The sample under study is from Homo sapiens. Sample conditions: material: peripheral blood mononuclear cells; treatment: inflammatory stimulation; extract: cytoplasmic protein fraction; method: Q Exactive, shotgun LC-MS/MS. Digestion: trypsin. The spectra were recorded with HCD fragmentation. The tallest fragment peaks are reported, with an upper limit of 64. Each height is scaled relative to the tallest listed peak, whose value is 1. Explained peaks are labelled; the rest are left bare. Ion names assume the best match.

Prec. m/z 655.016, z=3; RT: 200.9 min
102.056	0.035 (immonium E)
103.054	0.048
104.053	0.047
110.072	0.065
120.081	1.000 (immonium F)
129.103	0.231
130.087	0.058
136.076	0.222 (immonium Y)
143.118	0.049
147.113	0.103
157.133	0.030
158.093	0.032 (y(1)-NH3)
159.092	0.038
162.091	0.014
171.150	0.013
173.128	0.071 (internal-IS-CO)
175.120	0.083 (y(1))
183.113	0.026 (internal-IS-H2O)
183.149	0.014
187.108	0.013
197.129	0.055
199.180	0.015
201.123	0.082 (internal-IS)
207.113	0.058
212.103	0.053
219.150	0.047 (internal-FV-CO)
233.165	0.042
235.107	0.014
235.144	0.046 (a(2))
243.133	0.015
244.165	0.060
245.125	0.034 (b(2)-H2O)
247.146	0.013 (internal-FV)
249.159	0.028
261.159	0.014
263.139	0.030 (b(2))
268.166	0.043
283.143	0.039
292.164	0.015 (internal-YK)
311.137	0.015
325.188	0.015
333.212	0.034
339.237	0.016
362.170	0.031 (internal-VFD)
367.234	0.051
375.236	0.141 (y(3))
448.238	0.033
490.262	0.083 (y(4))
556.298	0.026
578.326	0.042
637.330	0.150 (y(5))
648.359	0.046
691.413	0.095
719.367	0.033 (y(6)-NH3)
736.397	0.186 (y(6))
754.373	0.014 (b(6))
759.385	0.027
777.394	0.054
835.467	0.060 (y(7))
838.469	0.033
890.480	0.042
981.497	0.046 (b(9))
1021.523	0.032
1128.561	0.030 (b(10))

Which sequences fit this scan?
VYYKEAVGAFVVFDISR - 0.99

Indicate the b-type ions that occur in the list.
b2, b6, b9 and b10.